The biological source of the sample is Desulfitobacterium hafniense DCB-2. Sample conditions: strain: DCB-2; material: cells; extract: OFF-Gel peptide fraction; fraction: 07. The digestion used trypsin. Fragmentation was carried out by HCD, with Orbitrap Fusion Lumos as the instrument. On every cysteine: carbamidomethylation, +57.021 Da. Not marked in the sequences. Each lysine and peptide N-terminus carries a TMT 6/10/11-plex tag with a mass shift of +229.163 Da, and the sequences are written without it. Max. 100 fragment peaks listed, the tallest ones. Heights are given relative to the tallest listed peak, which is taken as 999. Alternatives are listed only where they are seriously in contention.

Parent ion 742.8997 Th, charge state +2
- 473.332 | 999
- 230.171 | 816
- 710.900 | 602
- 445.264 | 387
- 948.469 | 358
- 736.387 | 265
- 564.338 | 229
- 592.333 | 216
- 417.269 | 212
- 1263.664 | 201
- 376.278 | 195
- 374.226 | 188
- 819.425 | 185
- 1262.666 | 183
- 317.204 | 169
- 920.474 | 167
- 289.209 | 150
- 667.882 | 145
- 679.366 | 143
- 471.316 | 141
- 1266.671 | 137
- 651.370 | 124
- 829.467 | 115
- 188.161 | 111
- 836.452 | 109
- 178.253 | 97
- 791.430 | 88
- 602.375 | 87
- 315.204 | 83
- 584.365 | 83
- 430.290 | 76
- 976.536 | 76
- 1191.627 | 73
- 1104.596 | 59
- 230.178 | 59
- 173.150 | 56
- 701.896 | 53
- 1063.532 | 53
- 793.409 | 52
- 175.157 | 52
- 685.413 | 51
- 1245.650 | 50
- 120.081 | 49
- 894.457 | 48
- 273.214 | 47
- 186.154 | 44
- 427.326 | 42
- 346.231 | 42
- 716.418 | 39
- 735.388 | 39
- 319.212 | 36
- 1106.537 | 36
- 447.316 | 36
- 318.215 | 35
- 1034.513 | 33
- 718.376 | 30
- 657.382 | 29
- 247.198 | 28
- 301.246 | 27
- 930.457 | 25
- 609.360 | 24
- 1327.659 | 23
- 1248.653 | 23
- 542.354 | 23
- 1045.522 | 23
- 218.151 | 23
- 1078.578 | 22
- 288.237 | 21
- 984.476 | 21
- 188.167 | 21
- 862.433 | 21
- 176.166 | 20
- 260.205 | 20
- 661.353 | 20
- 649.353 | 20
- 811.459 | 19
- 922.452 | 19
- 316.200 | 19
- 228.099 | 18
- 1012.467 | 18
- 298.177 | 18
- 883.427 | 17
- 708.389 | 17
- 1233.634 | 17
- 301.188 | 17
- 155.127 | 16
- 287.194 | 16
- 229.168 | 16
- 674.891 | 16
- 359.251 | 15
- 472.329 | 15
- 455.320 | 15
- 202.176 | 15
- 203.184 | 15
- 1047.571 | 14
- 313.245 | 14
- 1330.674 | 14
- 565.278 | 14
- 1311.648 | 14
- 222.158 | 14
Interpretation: SGAFSGM[Oxidation]EPK (0.99)
Modifications: oxidation on M7
Monoisotopic mass: 1483.7747 Da
Error: +6.9 ppm
Matched intensity: 66%
Bond coverage: 9 of 9
Protein's organism: Desulfitobacterium hafniense
Precursor neutral mass: 1483.785 Da
Ion assignments: 376.278: y1, 473.332: y2, 602.375: y3, 317.204: b1, 374.226: b2, 445.264: b3, 592.333: b4, 679.366: b5, 736.387: b6, 883.427: b7, 1012.467: b8, 359.251: y1-NH3, 455.320: y2-H2O, 584.365: y3-H2O, 685.413: y4-CH4SO, 829.467: y6-CH4SO, 976.536: y7-CH4SO, 1047.571: y8-CH4SO, 1104.596: y9-CH4SO, 661.353: b5-H2O, 718.376: b6-H2O, 819.425: b7-CH4SO, 948.469: b8-CH4SO, 1045.522: b9-CH4SO, 289.209: a1, 346.231: a2, 417.269: a3, 564.338: a4, 651.370: a5, 708.389: a6, 984.476: a8, 710.900: precursor-CH4SO++, 120.081: imm F, 230.171: cleaved tag